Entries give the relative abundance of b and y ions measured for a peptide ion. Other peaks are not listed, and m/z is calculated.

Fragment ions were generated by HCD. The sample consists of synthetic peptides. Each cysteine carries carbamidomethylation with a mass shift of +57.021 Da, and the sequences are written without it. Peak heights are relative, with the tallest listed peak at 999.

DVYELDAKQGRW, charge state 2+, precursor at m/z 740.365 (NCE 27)
205.097:10 "y1"
215.103:230 "b2"
361.198:20 "y2"
373.209:30 "y6²⁺"
378.166:250 "b3"
418.220:180 "y3"
430.722:30 "y7²⁺"
487.264:170 "y8²⁺"
507.209:330 "b4"
546.278:280 "y4"
551.786:190 "y9²⁺"
620.293:80 "b5"
633.317:999 "y10²⁺"
638.320:200 "b11²⁺"
674.373:240 "y5"
682.852:180 "y11²⁺"
735.320:80 "b6"
745.410:440 "y6"
806.357:40 "b7"
860.437:539 "y7"
973.521:390 "y8"
1062.510:50 "b9"
1102.564:250 "y9"
1265.627:170 "y10"

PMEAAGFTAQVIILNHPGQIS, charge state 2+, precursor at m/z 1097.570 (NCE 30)
110.071:30 "Imm-H"
229.101:470 "b2"
358.143:999 "b3"
429.180:799 "b4"
500.217:430 "b5"
501.267:659 "y5"
557.239:220 "b6"
638.326:350 "y6"
704.307:230 "b7"
752.369:300 "y7"
805.355:180 "b8"
865.453:430 "y8"
876.392:150 "b9"
978.537:420 "y9"
988.507:80 "b19²⁺"
1004.451:160 "b10"
1091.621:490 "y10"
1103.519:150 "b11"
1190.689:240 "y11"
1216.603:120 "b12"
1318.748:230 "y12"
1389.785:340 "y13"
1490.833:420 "y14"
1637.901:90 "y15"
1694.922:260 "y16"
1765.960:90 "y17"

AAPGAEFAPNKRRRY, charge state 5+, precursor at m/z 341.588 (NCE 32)
143.081:186 "b2"
182.081:93 "y1"
240.134:128 "b3"
260.165:12 "y5³⁺"
297.156:755 "b4"
330.530:871 "y7³⁺"
338.182:93 "y2"
354.209:720 "y8³⁺"
368.193:256 "b5"
389.743:46 "y5²⁺"
403.232:523 "y9³⁺"
446.246:35 "y10³⁺"
446.765:70 "y6²⁺"
469.925:23 "y11³⁺"
488.932:35 "y12³⁺"
494.283:35 "y3"
495.291:999 "y7²⁺"
530.810:383 "y8²⁺"
604.344:209 "y9²⁺"
668.865:93 "y10²⁺"

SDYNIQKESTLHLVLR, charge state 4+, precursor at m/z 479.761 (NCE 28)
175.119:40 "y1"
203.066:360 "b2"
288.203:30 "y2"
319.211:190 "y5²⁺"
366.130:20 "b3"
375.753:30 "y6²⁺"
387.271:100 "y3"
399.243:70 "y10³⁺"
426.277:20 "y7²⁺"
441.930:40 "y11³⁺"
469.793:90 "y8²⁺"
479.624:350 "y12³⁺"
480.173:30 "b4"
500.355:160 "y4"
517.639:250 "y13³⁺"
534.314:80 "y9²⁺"
571.993:999 "y14³⁺"
598.362:100 "y10²⁺"
610.335:370 "y15³⁺"
637.414:60 "y5"
662.391:50 "y11²⁺"
718.933:50 "y12²⁺"
775.954:30 "y13²⁺"
1067.621:10 "y9"

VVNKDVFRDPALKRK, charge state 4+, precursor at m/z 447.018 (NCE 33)
147.113:260 "y1"
199.144:170 "b2"
272.700:30 "y4²⁺"
303.214:60 "y2"
308.219:30 "y5²⁺"
356.745:999 "y6²⁺"
410.587:40 "y10³⁺"
414.259:10 "y7²⁺"
431.309:130 "y3"
448.930:30 "y11³⁺"
452.254:60 "b12³⁺"
491.628:120 "y12³⁺"
492.309:60 "y8²⁺"
494.952:230 "b13³⁺"
529.642:400 "y13³⁺"
537.291:280 "b9²⁺"
544.393:190 "y4"
556.309:50 "b5"
562.665:180 "y14³⁺"
565.843:130 "y9²⁺"
615.378:190 "y10²⁺"
621.336:30 "b11²⁺"
655.377:10 "b6"
672.891:569 "y11²⁺"
677.878:40 "b12²⁺"
712.483:210 "y6"
736.938:160 "y12²⁺"
741.925:70 "b13²⁺"
793.960:90 "y13²⁺"

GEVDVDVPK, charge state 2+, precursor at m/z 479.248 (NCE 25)
147.113:30 "y1"
187.071:739 "b2"
244.166:500 "y2"
286.140:120 "b3"
336.682:10 "y6²⁺"
343.234:80 "y3"
386.216:280 "y7²⁺"
401.167:60 "b4"
458.261:140 "y4"
500.235:40 "b5"
557.329:260 "y5"
615.262:50 "b6"
672.356:939 "y6"
714.330:40 "b7"
771.425:999 "y7"

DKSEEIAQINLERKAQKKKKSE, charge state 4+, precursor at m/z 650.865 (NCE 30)
148.060:128 "y1"
235.092:102 "y2"
244.129:256 "b2"
331.161:102 "b3"
363.187:77 "y3"
387.187:51 "b7²⁺"
410.926:51 "y10³⁺"
460.204:51 "b4"
473.788:26 "y8²⁺"
491.282:77 "y4"
529.649:51 "y13³⁺"
567.344:51 "y14³⁺"
589.246:102 "b5"
610.030:77 "y15³⁺"
615.886:51 "y10²⁺"
619.377:26 "y5"
633.709:256 "y16³⁺"
671.404:128 "y17³⁺"
680.407:51 "y11²⁺"
702.330:154 "b6"
714.418:128 "y18³⁺"
736.949:102 "y12²⁺"
757.432:282 "y19³⁺"
773.368:128 "b7"
786.443:999 "y20³⁺"
789.455:26 "b20³⁺"
793.970:410 "y13²⁺"
850.513:333 "y14²⁺"
901.426:128 "b8"
914.542:230 "y15²⁺"
950.060:333 "y16²⁺"
1006.602:102 "y17²⁺"
1071.124:102 "y18²⁺"

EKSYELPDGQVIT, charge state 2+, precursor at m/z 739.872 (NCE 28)
120.066:150 "y1"
233.150:999 "y2"
258.145:110 "b2"
332.218:50 "y3"
345.177:60 "b3"
460.277:10 "y4"
481.727:20 "b8²⁺"
508.240:120 "b4"
510.238:60 "b9²⁺"
574.267:599 "b10²⁺"
623.801:749 "b11²⁺"
637.283:260 "b5"
680.343:140 "b12²⁺"
729.378:749 "y7"
750.367:749 "b6"
842.462:160 "y8"
847.420:30 "b7"
962.447:90 "b8"
1019.468:70 "b9"
1147.527:729 "b10"
1246.595:929 "b11"
1359.679:30 "b12"

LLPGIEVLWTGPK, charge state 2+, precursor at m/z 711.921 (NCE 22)
227.175:40 "b2"
494.334:10 "b5"
588.314:10 "y5"
598.837:999 "y11²⁺"
929.509:20 "y8"
1196.667:40 "y11"

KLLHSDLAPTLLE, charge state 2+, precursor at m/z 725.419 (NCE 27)
148.060:130 "y1"
261.145:549 "y2"
355.270:30 "b3"
374.229:60 "y3"
439.758:50 "b8²⁺"
475.276:10 "y4"
488.285:110 "b9²⁺"
492.329:70 "b4"
538.809:679 "b10²⁺"
572.329:410 "y5"
579.361:20 "b5"
595.351:999 "b11²⁺"
643.366:70 "y6"
651.893:529 "b12²⁺"
694.388:40 "b6"
807.472:110 "b7"
878.509:659 "b8"
958.509:10 "y9"
975.562:20 "b9"
1076.610:200 "b10"
1095.568:20 "y10"
1189.694:420 "b11"
1302.778:30 "b12"

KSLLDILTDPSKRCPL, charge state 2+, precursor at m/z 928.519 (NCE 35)
132.102:20 "y1"
216.134:30 "b2"
229.155:30 "y2"
329.218:50 "b3"
442.302:61 "b4"
545.286:50 "y4"
557.329:182 "b5"
670.413:111 "b6"
764.414:50 "y13²⁺"
857.466:999 "y7"
864.472:30 "y15²⁺"
972.493:81 "y8"
999.572:91 "b9"
1073.541:161 "y9"
1186.625:182 "y10"
1299.709:111 "y11"
1414.736:61 "y12"

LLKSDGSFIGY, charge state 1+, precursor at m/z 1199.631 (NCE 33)
182.081:20 "y1"
227.175:100 "b2"
352.187:80 "y3"
355.270:150 "b3"
442.302:330 "b4"
499.255:50 "y4"
557.329:579 "b5"
614.351:220 "b6"
643.309:40 "y6"
701.383:380 "b7"
845.368:80 "y8"
848.451:999 "b8"
961.535:889 "b9"
973.463:589 "y9"
1018.557:200 "b10"
1086.547:100 "y10"

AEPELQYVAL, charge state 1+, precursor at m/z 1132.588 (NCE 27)
201.087:50 "b2"
203.139:30 "y2"
298.140:40 "b3"
302.207:20 "y3"
427.182:180 "b4"
465.271:30 "y4"
540.266:390 "b5"
593.329:120 "y5"
668.325:609 "b6"
706.413:30 "y6"
831.388:999 "b7"
930.457:839 "b8"
932.509:380 "y8"
1001.494:310 "b9"